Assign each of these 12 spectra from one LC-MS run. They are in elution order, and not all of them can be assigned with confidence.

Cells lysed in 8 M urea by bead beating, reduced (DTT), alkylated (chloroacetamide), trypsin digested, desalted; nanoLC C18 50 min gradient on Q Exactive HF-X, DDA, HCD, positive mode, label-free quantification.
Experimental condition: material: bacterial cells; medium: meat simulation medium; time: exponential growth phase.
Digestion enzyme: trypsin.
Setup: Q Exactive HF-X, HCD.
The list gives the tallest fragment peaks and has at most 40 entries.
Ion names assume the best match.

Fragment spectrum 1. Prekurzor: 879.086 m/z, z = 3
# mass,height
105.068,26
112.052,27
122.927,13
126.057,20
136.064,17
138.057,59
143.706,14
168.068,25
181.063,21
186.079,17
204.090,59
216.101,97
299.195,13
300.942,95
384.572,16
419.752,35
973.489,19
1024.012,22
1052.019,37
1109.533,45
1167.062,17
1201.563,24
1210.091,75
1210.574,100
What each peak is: no ion series assigned
Suggested sequence: unknown

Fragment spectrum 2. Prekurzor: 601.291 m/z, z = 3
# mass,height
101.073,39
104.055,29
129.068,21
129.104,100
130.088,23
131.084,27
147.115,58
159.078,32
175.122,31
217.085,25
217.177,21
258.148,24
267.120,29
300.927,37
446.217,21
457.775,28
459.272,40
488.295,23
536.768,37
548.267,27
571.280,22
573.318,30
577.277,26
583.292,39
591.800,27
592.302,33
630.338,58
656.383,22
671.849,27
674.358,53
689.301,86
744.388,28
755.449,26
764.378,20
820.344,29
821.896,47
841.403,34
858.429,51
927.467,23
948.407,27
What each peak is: no ion series assigned
Suggested sequence: unknown

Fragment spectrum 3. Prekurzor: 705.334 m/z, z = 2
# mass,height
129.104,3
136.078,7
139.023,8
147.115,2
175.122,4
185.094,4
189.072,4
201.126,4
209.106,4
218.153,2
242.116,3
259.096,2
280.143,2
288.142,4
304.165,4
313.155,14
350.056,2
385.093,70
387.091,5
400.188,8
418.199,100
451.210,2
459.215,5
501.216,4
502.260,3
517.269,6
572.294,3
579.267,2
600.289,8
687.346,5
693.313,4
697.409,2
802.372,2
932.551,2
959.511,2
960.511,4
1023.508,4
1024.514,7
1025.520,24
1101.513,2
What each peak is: no ion series assigned
Suggested sequence: no peptide assigned

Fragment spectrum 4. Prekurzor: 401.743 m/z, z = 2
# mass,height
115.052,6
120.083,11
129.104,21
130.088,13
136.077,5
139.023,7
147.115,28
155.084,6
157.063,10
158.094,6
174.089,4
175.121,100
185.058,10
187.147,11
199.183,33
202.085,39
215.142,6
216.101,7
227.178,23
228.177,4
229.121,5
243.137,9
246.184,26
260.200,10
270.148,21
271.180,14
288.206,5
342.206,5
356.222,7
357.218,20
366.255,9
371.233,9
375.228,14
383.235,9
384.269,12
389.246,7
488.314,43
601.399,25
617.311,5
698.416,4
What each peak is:
y1: 147.115
y2: 246.184
y3: 375.228
y4: 488.314
y5: 601.399
b2: 202.085
y1-H2O: 129.104
y1-NH3: 130.088
y3-H2O: 357.218
y6-NH3: 698.416
b2-NH3: 185.058
a2: 174.089
internal-LEV: 342.206
internal-ILE: 356.222
Suggested sequence: SNILEVK
Match probability: 90%
Calculated monoisotopic mass: 801.4596 Da

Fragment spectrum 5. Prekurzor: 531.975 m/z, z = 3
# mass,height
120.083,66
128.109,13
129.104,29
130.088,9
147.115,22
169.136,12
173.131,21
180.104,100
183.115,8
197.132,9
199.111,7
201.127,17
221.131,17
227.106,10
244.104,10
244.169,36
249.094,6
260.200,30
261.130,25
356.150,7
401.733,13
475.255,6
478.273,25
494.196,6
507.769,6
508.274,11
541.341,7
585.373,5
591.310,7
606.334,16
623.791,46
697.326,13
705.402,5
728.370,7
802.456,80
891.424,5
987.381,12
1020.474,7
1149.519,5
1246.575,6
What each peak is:
y1: 147.115
y2: 244.169
b5: 541.341
y1-NH3: 130.088
Suggested sequence: IKEAVPENQLLDPK
Match probability: 60%

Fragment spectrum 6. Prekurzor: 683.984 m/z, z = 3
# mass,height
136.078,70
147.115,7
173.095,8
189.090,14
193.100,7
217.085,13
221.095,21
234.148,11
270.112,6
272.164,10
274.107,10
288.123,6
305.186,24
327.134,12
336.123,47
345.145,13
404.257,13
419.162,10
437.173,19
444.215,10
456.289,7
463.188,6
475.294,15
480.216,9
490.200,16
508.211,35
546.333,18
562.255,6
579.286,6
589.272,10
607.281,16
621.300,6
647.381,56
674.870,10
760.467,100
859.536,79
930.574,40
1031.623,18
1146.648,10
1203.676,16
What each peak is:
y1: 147.115
y3^2+: 189.090
y4: 508.211
y5: 621.300
b2: 217.085
b3: 274.107
y4-H2O: 490.200
Suggested sequence: SEGSISHIEC(+57.02)DTIIMDDK
Match probability: 80%
Probably co-isolated: YGDTAVLTAAVASK (2+), giving b2 221.095, y2 234.148, y3 305.186, b3 336.123, y4 404.257, b4 437.173, y5 475.294, y6 546.333, b6 607.281, y7 647.381, y8 760.467, y9 859.536, y10 930.574, y11 1031.623, y12 1146.648, y13 1203.676

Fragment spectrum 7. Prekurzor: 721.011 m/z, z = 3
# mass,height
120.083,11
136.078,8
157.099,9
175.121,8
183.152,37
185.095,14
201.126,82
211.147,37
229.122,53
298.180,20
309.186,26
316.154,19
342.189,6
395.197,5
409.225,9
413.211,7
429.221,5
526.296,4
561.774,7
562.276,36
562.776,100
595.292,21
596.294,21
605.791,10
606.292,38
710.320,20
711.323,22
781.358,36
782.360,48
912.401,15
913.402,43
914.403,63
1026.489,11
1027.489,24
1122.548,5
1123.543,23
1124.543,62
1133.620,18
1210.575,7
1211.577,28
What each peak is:
b4: 413.211
b4-H2O: 395.197
F immonium: 120.083
Y immonium: 136.078
Suggested sequence: INQGYVIDYEEDYQHFK
Match probability: 35%

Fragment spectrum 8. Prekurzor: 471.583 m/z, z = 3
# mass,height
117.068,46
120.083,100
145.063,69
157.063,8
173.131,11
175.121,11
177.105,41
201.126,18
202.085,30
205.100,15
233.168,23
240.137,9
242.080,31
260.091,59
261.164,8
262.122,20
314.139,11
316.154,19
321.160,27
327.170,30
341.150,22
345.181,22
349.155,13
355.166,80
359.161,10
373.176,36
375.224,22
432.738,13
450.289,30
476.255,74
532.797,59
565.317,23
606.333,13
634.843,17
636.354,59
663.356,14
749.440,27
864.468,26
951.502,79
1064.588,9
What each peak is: no ion series assigned
Suggested sequence: unassigned

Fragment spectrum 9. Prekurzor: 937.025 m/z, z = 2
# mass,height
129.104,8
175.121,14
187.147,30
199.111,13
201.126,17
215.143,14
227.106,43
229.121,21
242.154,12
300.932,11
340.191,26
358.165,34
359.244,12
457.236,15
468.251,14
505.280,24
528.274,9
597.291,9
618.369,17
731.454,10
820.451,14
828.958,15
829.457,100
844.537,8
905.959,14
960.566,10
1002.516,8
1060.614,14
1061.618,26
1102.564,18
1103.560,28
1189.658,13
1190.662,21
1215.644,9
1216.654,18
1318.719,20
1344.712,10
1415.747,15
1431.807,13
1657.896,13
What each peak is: no ion series assigned
Suggested sequence: unassigned

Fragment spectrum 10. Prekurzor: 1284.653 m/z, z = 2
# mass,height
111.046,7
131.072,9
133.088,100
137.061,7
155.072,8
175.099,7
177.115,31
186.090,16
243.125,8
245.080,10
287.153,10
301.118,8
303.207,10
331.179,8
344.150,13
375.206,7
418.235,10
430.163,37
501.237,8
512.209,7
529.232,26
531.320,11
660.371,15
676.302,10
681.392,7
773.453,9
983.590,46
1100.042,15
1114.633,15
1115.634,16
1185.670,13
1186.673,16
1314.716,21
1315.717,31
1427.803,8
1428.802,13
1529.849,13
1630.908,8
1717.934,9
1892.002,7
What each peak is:
y3: 303.207
y4: 418.235
y5: 531.320
y6: 660.371
b2: 186.090
b3: 301.118
b4: 430.163
b5: 529.232
b6: 676.302
b5-NH3: 512.209
a5: 501.237
internal-DEV: 344.150
Suggested sequence: NADEVFSSSTTIEAM(+15.99)PIVEIDGVK
Match probability: 90%
Calculated monoisotopic mass: 2567.2313 Da | Species: Carnobacterium divergens

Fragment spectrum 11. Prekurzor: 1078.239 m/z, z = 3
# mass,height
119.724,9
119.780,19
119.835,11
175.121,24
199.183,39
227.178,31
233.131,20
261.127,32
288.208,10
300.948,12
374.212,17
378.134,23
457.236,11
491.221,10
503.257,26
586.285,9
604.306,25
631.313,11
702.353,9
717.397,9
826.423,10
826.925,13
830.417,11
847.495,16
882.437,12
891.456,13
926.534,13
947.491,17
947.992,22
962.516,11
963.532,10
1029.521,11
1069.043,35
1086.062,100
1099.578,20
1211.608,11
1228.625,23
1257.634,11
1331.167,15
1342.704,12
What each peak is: no ion series assigned
Suggested sequence: none found

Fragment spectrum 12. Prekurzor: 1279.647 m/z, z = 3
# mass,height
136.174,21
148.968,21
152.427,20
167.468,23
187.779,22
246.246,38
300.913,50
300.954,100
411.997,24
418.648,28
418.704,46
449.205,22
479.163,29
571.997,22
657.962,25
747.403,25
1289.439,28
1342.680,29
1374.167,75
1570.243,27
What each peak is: no ion series assigned
Suggested sequence: none found